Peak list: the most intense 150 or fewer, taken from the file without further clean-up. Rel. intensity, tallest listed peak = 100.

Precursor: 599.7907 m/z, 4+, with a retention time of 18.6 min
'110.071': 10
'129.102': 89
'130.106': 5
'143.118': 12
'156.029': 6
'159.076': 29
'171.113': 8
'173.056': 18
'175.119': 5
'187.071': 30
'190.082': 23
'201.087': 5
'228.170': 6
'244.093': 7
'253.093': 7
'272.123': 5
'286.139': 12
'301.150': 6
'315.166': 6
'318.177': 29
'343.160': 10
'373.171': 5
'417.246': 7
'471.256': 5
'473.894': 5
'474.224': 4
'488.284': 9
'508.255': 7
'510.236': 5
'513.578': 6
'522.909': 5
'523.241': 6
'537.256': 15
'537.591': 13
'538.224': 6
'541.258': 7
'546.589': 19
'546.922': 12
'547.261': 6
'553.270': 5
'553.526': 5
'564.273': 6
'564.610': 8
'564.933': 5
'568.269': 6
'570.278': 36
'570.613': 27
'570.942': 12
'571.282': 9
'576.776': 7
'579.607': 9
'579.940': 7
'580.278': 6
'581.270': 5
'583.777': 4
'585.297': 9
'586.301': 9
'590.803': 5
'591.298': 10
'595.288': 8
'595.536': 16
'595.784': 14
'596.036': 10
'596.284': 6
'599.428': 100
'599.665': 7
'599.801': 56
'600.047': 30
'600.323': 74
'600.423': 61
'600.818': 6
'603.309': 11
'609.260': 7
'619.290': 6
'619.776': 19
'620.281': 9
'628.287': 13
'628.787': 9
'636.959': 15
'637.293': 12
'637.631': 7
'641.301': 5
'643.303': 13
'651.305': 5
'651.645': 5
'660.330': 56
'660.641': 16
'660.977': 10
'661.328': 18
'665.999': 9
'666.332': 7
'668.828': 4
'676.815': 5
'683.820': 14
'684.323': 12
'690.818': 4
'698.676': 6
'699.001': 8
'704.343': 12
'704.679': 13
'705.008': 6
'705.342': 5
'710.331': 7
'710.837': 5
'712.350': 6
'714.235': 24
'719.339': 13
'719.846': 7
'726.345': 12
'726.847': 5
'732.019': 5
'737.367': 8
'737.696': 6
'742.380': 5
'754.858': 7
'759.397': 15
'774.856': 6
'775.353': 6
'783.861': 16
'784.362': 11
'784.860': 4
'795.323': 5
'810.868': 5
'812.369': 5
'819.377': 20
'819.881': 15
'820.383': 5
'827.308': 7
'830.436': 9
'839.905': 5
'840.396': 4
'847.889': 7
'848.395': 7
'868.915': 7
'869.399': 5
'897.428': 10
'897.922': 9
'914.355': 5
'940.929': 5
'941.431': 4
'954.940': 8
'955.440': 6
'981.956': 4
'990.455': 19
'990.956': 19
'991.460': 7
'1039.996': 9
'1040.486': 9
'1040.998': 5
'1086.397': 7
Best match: DAVDHAADRTADKAEAVGDAVKNG
Confidence: firm, 99%
Modifications: none | Theoretical neutral mass: 2395.1364 Da | Cleavages seen: 17 of 23 | Order taken from the database: D1-A2, A7-D8, R9-D12, N23-G24
Fragment matches: 110.071 [imm(H)]; 159.076 [a(2)]; 173.056 [y(2)-NH3]; 187.071 [b(2)]; 190.082 [y(2)]; 201.087 [int AE]; 228.170 [int VK]; 244.093 [int GDA]; 253.093 [int DH]; 272.123 [int AEA]; 286.139 [b(3)]; 301.150 [y(3)-NH3]; 315.166 [int ADK]; 318.177 [y(3)]; 343.160 [int AVGD]; 417.246 [y(4)]; 471.256 [y(5)-NH3]; 488.284 [y(5)]; 522.909 [b(15)^3+]; 523.241 [b(15)^3+ 13C]; 538.224 [b(5)]; 546.589 [b(16)^3+]; 546.922 [b(16)^3+ 13C]; 547.261 [b(16)^3+ 13C2]; 579.607 [b(17)^3+]; 579.940 [b(17)^3+ 13C]; 580.278 [b(17)^3+ 13C2]; 581.270 [a(6)]; 585.297 [y(6)-H2O]; 595.288 [precursor-H2O^4+]; 595.536 [precursor-NH3^4+]; 595.784 [precursor-NH3^4+ 13C]; 596.036 [precursor-NH3^4+ 13C2]; 596.284 [precursor-NH3^4+ 13C3]; 603.309 [y(6)]; 609.260 [b(6)]; 619.776 [b(12)^2+]; 620.281 [b(12)^2+ 13C]; 636.959 [b(19)^3+]; 637.293 [b(19)^3+ 13C]; 637.631 [b(19)^3+ 13C2]; 643.303 [y(7)-NH3]; 660.330 [y(7)]; 660.641 [b(20)^3+]; 660.977 [b(20)^3+ 13C]; 661.328 [y(7) 13C]; 665.999 [y(20)^3+]; 666.332 [y(20)^3+ 13C]; 683.820 [b(13)^2+]; 684.323 [b(13)^2+ 13C]; 704.343 [y(21)^3+]; 704.679 [y(21)^3+ 13C]; 705.008 [y(21)^3+ 13C2]; 705.342 [y(21)^3+ 13C3]; 710.331 [b(14)-H2O^2+]; 710.837 [b(14)-H2O^2+ 13C]; 719.339 [b(14)^2+]; 719.846 [b(14)^2+ 13C]; 737.367 [y(22)^3+]; 737.696 [y(22)^3+ 13C]; 742.380 [y(8)-NH3]; 759.397 [y(8)]; 774.856 [b(15)-H2O^2+]; 775.353 [b(15)-H2O^2+ 13C]; 783.861 [b(15)^2+]; 784.362 [b(15)^2+ 13C]; 784.860 [b(15)^2+ 13C2]; 795.323 [b(8)]; 810.868 [b(16)-NH3^2+]; 819.377 [b(16)^2+]; 819.881 [b(16)^2+ 13C]; 820.383 [b(16)^2+ 13C2]; 830.436 [y(9)]; 868.915 [b(17)^2+]; 897.428 [b(18)^2+]; 897.922 [b(18)^2+ 13C]; 954.940 [b(19)^2+]; 955.440 [b(19)^2+ 13C]; 990.455 [b(20)^2+]; 990.956 [b(20)^2+ 13C]; 991.460 [b(20)^2+ 13C2]; 1039.996 [b(21)^2+]
Probable co-eluting peptide: LGDSLGCGCSCGK/2 at m/z 600.25, with 171.113 [b(2)]; 373.171 [b(4)]; 714.235 [y(8)]; 914.355 [y(10)]; 1086.397 [y(12)]

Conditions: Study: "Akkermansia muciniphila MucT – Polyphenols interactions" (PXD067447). The origin of the sample is Akkermansia muciniphila ATCC BAA-835. Protease: trypsin. Acquisition details: instrument Orbitrap Exploris 480, fragmentation HCD.